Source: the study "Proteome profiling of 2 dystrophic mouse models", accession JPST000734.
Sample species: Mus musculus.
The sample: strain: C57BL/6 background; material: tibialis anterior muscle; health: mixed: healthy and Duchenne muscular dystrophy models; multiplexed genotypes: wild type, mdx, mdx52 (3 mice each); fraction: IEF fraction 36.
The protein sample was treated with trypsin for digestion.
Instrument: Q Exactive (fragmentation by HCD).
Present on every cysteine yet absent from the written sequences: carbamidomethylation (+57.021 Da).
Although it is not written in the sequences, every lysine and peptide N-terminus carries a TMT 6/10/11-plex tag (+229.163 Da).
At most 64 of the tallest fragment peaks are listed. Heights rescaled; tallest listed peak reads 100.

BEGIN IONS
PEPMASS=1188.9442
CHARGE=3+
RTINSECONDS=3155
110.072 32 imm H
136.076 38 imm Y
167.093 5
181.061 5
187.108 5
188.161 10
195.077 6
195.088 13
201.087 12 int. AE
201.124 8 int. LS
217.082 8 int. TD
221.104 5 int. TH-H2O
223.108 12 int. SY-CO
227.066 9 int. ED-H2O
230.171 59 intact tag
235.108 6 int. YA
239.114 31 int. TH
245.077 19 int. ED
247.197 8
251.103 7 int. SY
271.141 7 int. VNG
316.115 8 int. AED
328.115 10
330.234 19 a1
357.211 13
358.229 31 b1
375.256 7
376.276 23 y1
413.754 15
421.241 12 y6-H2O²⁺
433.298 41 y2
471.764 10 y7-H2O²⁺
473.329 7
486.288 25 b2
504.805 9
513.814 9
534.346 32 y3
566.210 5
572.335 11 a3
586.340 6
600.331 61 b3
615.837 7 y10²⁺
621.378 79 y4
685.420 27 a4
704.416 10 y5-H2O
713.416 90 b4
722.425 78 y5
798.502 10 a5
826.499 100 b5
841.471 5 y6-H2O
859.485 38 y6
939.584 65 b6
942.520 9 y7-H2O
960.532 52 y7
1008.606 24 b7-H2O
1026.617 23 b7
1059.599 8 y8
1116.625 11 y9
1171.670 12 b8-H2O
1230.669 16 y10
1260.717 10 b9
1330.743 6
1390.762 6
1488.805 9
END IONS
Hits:
- QQNLILSYAEDETDVEGTVNGVTHTSTGK, probability 0.99
Formula: C146[13C]8H248N38[15N]2O56
Error: +3.1 ppm
Share of listed intensity explained: 89%
Backbone bonds with an ion: 18 of 28
Source protein: Isoform 2 of DnaJ homolog subfamily A member 3, mitochondrial (Dnaja3, Q99M87-2)
Position in protein: 420-448
Observed mass: 3563.811 Da
Residues the ladder does not order: Y8-A9, E10-V19